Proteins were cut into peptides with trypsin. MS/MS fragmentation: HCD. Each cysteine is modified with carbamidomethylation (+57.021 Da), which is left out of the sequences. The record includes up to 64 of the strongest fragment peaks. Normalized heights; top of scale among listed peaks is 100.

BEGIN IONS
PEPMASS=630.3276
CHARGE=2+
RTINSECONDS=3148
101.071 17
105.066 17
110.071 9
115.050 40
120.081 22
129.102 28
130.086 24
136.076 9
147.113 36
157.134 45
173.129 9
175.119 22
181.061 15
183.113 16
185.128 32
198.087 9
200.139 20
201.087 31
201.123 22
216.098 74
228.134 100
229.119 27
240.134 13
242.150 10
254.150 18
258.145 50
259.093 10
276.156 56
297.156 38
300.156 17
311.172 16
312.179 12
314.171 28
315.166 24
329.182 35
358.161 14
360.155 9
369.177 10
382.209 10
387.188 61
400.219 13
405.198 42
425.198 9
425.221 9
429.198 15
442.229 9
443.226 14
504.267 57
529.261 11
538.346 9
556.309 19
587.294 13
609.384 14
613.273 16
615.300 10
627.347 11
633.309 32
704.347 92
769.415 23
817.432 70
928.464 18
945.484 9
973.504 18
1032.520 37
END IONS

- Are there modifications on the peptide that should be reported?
  Yes, the following: carbamylation on the N-terminus.

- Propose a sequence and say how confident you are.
  (+43.01)-ALSQLAEVEEK (almost certain, 99%)

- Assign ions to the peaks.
  101.071 Imm-Q, 115.050 b1+, 129.102 y1-H2O+, 130.086 y1-NH3+, 147.113 y1+, 157.134 int. LA-CO, 173.129 int. LS-CO, 183.113 int. LS-H2O, 185.128 int. LA, 198.087 int. SQ-H2O, 200.139 a2+, 201.087 int. AE, 201.123 int. LS, 216.098 int. SQ, 228.134 b2+, 229.119 int. EV, 242.150 int. QL, 258.145 y2-H2O+, 259.093 int. EE, 276.156 y2+, 297.156 b3-H2O+, 300.156 int. AEV, 311.172 int. LSQ-H2O, 314.171 int. LAE, 315.166 b3+, 329.182 int. LSQ, 358.161 int. EVE, 387.188 y3-H2O+, 400.219 int. SQLA, 405.198 y3+, 429.198 int. AEVE, 442.229 int. QLAE, 443.226 b4+, 504.267 y4+, 556.309 b5+, 615.300 y5-H2O+, 627.347 b6+, 633.309 y5+, 704.347 y6+, 817.432 y7+, 928.464 y8-NH3+, 945.484 y8+, 1032.520 y9+

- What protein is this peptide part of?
  Sorting nexin-2 (SNX2, O60749), residues 363 to 373 (shared; other genes: 1).